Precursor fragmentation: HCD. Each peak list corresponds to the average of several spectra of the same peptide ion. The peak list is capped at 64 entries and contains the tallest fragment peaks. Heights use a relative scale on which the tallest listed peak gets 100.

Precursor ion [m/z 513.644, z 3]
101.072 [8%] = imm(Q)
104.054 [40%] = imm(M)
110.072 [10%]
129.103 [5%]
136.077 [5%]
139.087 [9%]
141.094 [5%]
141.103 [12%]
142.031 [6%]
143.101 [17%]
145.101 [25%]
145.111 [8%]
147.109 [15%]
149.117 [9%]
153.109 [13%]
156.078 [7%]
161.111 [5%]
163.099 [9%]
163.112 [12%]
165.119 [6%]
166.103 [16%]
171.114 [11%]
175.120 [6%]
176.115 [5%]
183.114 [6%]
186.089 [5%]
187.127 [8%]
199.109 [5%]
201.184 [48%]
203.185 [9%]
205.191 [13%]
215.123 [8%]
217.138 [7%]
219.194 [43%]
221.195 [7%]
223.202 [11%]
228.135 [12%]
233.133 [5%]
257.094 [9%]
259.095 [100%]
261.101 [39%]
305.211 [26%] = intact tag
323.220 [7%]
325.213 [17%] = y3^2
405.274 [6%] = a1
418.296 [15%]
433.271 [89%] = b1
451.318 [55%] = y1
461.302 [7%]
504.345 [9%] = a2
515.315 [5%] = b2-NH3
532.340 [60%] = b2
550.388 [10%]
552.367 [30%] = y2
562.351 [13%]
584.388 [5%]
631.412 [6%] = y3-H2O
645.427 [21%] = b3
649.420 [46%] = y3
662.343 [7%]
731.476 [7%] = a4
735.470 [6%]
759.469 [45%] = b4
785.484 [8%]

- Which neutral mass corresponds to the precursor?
  In daltons, 1537.910, from (m/z − 1.00728) × 3.

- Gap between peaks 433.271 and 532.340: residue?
  The gap is 99.069, which matches valine (V), residue mass 99.068.

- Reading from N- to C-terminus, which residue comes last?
  Lysine (K)

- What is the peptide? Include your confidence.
  1) (itraq8)-QVLNMPTK(itraq8) | 0.99

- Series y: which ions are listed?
  y1, y2 and y3.

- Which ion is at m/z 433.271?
  Ion b1 is the peak at m/z 433.271: the first residue (Q), charge 1+.

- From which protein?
  3-octaprenyl-4-hydroxybenzoate carboxy-lyase (ubiD, P0AAB4), residues 116 to 123.